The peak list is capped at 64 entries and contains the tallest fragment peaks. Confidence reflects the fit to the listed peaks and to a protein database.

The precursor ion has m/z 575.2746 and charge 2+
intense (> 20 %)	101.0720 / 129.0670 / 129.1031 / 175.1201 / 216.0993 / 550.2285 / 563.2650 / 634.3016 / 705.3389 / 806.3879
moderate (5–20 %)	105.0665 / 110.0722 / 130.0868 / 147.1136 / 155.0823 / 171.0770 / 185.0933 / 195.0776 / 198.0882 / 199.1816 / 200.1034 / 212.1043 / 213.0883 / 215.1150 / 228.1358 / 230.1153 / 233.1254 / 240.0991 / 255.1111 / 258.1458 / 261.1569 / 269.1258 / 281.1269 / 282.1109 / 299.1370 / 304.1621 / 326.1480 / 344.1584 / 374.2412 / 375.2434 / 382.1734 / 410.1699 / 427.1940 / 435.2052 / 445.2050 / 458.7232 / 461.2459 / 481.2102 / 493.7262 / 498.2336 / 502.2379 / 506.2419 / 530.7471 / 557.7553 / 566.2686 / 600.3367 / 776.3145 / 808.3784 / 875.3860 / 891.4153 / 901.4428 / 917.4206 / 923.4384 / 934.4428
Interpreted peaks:
m/z 175.1201: y1
m/z 304.1621: y2
m/z 435.2052: y3
m/z 506.2419: y4
m/z 563.2650: y5
m/z 634.3016: y6
m/z 705.3389: y7
m/z 806.3879: y8
m/z 934.4428: y9
m/z 129.0670: b2
m/z 216.0993: b3
m/z 344.1584: b4
m/z 445.2050: b5
m/z 917.4206: y9-NH3
m/z 458.7232: y9-H2O++
m/z 502.2379: y10-H2O++
m/z 530.7471: y11-H2O++
m/z 198.0882: b3-H2O
m/z 326.1480: b4-H2O
m/z 427.1940: b5-H2O
m/z 498.2336: b6-H2O
m/z 101.0720: a2
m/z 566.2686: prec-H2O++
m/z 200.1034: int. AAG
m/z 212.1043: int. QT-H2O
m/z 230.1153: int. QT
Likeliest peptide: AGSQTAAGAMER [0.99]
Molecular formula: C44H76N16O18S
Calculated monoisotopic mass: 1148.5244 Da
Share of listed intensity explained: 69%
Backbone bonds with an ion: 10 of 11
Protein's organism: Homo sapiens
Measured neutral mass: 1148.535 Da
Residues the ladder does not order: A1-G2

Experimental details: This sample is of Homo sapiens origin. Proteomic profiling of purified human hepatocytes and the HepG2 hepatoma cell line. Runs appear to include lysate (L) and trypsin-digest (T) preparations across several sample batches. The sample: method: Q Exactive, LC-MS/MS. Precursor fragmentation: HCD.